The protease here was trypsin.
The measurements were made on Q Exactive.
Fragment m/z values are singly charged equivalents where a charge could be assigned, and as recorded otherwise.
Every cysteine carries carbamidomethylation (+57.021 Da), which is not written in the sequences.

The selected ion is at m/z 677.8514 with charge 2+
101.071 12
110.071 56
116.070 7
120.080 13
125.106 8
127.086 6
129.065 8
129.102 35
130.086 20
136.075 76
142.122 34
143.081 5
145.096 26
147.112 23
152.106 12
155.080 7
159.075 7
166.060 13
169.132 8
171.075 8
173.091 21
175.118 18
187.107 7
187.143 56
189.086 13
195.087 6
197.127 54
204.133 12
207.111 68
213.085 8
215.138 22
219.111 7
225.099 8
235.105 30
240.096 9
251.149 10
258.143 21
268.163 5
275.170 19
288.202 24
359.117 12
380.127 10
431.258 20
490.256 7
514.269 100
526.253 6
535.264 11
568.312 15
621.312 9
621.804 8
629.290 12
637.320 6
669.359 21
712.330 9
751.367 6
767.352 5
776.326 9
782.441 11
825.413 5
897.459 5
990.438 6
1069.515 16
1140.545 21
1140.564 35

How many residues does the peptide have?
It has 13 residues.

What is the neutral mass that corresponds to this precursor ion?
(m/z − 1.00728) × 2 = 1353.688 Da.

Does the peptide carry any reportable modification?
No reportable modification.

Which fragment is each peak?
101.07 -> immonium Q; 110.07 -> immonium H; 129.10 -> y1-18; 130.09 -> y1-17; 147.11 -> y1; 187.14 -> a2; 197.13 -> b2-18; 215.14 -> b2; 258.14 -> y2-17; 268.16 -> b3-18; 275.17 -> y2; 359.12 -> int. AGDD; 431.26 -> y4; 526.25 -> y10-18(2+); 535.26 -> y10(2+); 568.31 -> y5; 621.31 -> y12(2+); 669.36 -> y6; 782.44 -> y7; 897.46 -> y8; 1069.52 -> y10; 1140.56 -> y11

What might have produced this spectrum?
LTAGDDLTHGVQK
Confidence in the match: 0.99